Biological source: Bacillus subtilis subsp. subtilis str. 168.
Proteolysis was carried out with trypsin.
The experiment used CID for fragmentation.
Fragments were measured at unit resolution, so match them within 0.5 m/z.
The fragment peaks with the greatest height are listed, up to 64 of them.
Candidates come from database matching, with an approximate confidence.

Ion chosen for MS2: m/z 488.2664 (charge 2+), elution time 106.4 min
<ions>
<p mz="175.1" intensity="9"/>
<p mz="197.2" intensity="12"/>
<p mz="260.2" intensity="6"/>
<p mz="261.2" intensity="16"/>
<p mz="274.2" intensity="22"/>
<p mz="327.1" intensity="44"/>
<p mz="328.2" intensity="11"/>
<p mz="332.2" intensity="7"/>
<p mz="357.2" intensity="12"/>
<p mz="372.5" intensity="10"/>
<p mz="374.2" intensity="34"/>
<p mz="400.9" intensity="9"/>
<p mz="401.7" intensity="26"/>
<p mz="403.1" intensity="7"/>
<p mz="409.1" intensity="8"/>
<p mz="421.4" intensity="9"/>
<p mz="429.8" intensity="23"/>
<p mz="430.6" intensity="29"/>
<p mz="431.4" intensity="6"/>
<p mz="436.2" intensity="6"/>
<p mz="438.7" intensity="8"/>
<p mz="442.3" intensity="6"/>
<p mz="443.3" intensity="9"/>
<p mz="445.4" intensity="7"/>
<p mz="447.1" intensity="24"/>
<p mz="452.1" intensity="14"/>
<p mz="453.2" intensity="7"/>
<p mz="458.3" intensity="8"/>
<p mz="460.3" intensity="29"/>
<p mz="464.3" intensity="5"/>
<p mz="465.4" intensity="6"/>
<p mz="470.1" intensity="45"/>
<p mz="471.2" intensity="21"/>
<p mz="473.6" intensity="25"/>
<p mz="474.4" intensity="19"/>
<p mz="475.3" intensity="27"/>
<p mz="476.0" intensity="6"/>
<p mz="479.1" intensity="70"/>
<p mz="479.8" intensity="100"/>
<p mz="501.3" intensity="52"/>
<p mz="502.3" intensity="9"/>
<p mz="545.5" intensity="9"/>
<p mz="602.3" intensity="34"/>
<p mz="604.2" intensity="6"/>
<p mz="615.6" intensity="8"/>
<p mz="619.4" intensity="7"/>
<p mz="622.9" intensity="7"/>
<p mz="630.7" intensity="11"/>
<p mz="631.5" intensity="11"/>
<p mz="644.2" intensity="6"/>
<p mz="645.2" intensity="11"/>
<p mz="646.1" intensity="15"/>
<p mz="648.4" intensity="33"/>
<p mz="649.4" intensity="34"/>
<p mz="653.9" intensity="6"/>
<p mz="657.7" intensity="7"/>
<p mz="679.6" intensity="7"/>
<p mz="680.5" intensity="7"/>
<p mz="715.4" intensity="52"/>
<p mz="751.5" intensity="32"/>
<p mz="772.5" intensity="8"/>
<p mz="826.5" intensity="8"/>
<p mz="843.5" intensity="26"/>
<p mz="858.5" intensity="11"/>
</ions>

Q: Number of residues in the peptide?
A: Number of residues: 9.

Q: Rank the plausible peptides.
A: NLVFQIGAN, 99%

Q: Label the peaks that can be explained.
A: 261.2: y3; 327.1: b3; 357.2: y4-17; 374.2: y4; 479.1: precursor-18^2+; 602.3: b5; 649.4: y6; 715.4: b6; 772.5: b7; 826.5: b8-17; 843.5: b8

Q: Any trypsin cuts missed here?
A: Missed cleavages: none.

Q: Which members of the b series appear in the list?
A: b3, b5, b6, b7 and b8.

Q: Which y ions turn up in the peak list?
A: y3, y4 and y6.